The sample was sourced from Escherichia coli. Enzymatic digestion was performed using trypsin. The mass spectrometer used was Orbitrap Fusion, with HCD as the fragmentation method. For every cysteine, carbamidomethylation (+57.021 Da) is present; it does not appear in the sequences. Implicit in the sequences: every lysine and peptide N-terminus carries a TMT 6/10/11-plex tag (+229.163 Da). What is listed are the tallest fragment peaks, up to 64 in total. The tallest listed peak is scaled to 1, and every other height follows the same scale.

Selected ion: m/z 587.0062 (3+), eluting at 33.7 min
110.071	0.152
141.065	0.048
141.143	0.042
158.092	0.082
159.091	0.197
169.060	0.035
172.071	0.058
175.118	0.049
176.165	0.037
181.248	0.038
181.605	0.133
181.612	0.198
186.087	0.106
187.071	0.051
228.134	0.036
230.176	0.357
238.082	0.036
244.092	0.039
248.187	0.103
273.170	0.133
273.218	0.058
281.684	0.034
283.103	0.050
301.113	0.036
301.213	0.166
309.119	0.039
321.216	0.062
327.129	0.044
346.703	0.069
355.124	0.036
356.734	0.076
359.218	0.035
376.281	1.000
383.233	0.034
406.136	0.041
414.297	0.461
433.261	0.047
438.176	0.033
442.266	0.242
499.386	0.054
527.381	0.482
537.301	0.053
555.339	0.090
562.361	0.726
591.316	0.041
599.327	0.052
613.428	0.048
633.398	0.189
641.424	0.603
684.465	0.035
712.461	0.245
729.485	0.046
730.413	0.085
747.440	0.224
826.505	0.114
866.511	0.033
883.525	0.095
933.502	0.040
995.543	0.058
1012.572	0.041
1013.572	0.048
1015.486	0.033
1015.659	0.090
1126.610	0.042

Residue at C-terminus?
Lysine, symbol K.

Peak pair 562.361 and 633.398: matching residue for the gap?
A residue mass of 71.037, that of alanine (A), matches the observed gap of 71.037.

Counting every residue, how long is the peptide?
Length: 12 residues.

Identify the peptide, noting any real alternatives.
ALLNANGENAWK (confidence 0.99)

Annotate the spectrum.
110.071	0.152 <n/a>
141.065	0.048 <n/a>
141.143	0.042 <n/a>
158.092	0.082 <NA-CO internal>
159.091	0.197 <imm. W>
169.060	0.035 <GE-H2O internal>
172.071	0.058 <NG internal>
175.118	0.049 <n/a>
176.165	0.037 <n/a>
181.248	0.038 <n/a>
181.605	0.133 <n/a>
181.612	0.198 <n/a>
186.087	0.106 <NA internal>
187.071	0.051 <GE internal>
228.134	0.036 <n/a>
230.176	0.357 <n/a>
238.082	0.036 <n/a>
244.092	0.039 <n/a>
248.187	0.103 <n/a>
273.170	0.133 <y2-NH3++>
273.218	0.058 <a1+>
281.684	0.034 <y2++>
283.103	0.050 <n/a>
301.113	0.036 <n/a>
301.213	0.166 <b1+>
309.119	0.039 <n/a>
321.216	0.062 <n/a>
327.129	0.044 <n/a>
346.703	0.069 <n/a>
355.124	0.036 <n/a>
356.734	0.076 <n/a>
359.218	0.035 <n/a>
376.281	1.000 <y1+>
383.233	0.034 <n/a>
406.136	0.041 <n/a>
414.297	0.461 <b2+>
433.261	0.047 <n/a>
438.176	0.033 <n/a>
442.266	0.242 <n/a>
499.386	0.054 <a3+>
527.381	0.482 <b3+>
537.301	0.053 <n/a>
555.339	0.090 <n/a>
562.361	0.726 <y2+>
591.316	0.041 <n/a>
599.327	0.052 <n/a>
613.428	0.048 <a4+>
633.398	0.189 <y3+>
641.424	0.603 <b4+>
684.465	0.035 <a5+>
712.461	0.245 <b5+>
729.485	0.046 <n/a>
730.413	0.085 <y4-NH3+>
747.440	0.224 <y4+>
826.505	0.114 <b6+>
866.511	0.033 <b7-NH3+>
883.525	0.095 <b7+>
933.502	0.040 <y6+>
995.543	0.058 <b8-NH3+>
1012.572	0.041 <b8+>
1013.572	0.048 <b8+ iso1>
1015.486	0.033 <n/a>
1015.659	0.090 <n/a>
1126.610	0.042 <b9+>